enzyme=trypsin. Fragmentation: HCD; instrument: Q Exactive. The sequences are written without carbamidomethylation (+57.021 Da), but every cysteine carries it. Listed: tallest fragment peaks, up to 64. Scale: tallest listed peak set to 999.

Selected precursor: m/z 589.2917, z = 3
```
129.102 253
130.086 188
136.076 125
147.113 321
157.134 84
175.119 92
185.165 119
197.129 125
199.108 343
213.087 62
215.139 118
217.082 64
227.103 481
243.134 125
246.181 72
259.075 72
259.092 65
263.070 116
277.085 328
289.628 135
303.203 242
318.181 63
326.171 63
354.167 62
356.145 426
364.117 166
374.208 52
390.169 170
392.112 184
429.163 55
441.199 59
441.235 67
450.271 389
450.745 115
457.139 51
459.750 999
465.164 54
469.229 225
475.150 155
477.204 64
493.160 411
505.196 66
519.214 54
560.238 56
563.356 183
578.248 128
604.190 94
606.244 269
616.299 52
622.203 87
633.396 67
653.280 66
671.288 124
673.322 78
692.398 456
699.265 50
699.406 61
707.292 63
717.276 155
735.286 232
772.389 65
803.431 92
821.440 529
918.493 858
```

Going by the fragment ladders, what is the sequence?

The precursor appears at m/z 589.2917 with charge 3+; its neutral mass is 1764.853 Da.

y series, C-terminal residue first, counted from water plus a proton (19.018):
y1 147.113: +128.095 = K
y2 246.181: +99.068 = V
y3 303.203: +57.022 = G
y4 450.271: +147.068 = F
y5 563.356: +113.085 = L/I
y6 692.398: +129.042 = E
y7 821.440: +129.042 = E
y8 918.493: +97.053 = P
Intact peptide (MH+) less the final y ion: 847.37 = an unresolved gap

b ions: N-terminus first, starting mass one proton (1.007):
b2 217.082: +216.075 = a gap consistent with D + T, or E + S
b3 364.117: +147.035 = M(+15.99)
b4 493.160: +129.043 = E
b5 606.244: +113.084 = L/I
b6 735.286: +129.042 = E

From b 735.286, y 918.493 and the neutral mass: 113.09 = L/I

What the steps support is [gap 216.075]M[Oxidation]ELELPEELFGVK; they leave the rest open. Leu and Ile weigh the same, so both are written L.

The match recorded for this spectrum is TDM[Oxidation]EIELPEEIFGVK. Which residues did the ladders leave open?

TD accounts for the 216.075 gap (calc. 216.075).
The whole peptide comes to 1764.849 Da, against 1764.853 measured.

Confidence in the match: 99%
Marked peaks: {"129.10": "y1-H2O", "130.09": "y1-NH3", "147.11": "y1", "199.11": "internal-PE-CO", "215.14": "internal-EI-CO", "217.08": "b2", "227.10": "internal-PE", "243.13": "internal-EI", "246.18": "y2", "259.08": "internal-M[Oxidation]E-H2O", "259.09": "internal-EE", "263.07": "internal-DM[Oxidation]", "277.09": "internal-M[Oxidation]E", "303.20": "y3", "318.18": "internal-IFG", "356.15": "internal-PEE", "364.12": "b3", "390.17": "internal-M[Oxidation]EI", "392.11": "internal-DM[Oxidation]E", "429.16": "b4-CH4SO", "450.27": "y4", "450.75": "y8-H2O^2", "459.75": "y8^2", "465.16": "a4", "469.23": "internal-ELPE", "475.15": "b4-H2O", "493.16": "b4", "505.20": "internal-DM[Oxidation]EI", "519.21": "internal-M[Oxidation]EIE", "563.36": "y5", "578.25": "a5", "606.24": "b5", "616.30": "internal-PEEIF", "671.29": "b6-CH4SO", "673.32": "internal-PEEIFG", "692.40": "y6", "707.29": "a6", "717.28": "b6-H2O", "735.29": "b6", "803.43": "y7-H2O", "821.44": "y7", "918.49": "y8"}